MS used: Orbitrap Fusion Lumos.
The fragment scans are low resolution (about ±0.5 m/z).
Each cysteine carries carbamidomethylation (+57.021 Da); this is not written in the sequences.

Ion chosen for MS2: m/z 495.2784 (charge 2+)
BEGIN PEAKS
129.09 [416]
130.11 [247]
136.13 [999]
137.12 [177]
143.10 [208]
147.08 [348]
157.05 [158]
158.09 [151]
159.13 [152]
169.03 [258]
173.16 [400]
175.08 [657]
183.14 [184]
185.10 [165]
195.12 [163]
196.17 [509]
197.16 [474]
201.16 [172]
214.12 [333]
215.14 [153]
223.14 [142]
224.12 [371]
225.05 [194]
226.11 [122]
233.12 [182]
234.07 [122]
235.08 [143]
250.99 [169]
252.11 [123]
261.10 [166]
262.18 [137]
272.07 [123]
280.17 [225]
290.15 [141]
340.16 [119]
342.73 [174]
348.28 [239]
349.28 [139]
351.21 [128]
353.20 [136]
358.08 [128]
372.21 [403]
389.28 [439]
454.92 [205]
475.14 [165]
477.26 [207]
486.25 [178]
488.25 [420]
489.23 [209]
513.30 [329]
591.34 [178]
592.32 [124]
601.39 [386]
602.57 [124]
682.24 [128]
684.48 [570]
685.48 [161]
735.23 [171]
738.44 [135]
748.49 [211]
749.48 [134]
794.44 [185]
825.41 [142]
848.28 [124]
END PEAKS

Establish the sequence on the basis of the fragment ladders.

Precursor m/z 495.2784 at 2+ works out to 988.542 Da neutral mass.

y fragments, read from the C-terminus, starting with one water and one proton (19.018):
y1 175.08: +156.06 = R
y2 290.15: +115.07 = D
y3 389.28: +99.13 = V
y4 488.25: +98.97 = V
y5 601.39: +113.14 = L/I
y6 748.49: +147.10 = maybe F, or M(+15.99)
From the final y ion to the full peptide (MH+): 241.06 = maybe K/Q + L/I; order not shown

Reading, N- to C-terminus: <gap 241.06><gap 147.10>LVVDR (unresolved stretches are given as masses). Any L could be I.

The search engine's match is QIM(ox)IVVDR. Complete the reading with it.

QI weighs 241.143, for the gap of 241.06.
M(ox) weighs 147.035, for the gap of 147.10.
The whole peptide comes to 988.538 Da, against 988.542 measured.

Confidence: 0.99
Peak assignments:
175.08 → y1 +R
290.15 → y2 +D
389.28 → y3 +V
488.25 → y4 +V
601.39 → y5 +I
748.49 → y6 +M(ox)
224.12 → b2-H2O
214.12 → a2
372.21 → b3-NH3 or y3-NH3
486.25 → precursor-H2O++
602.57 → y5 iso1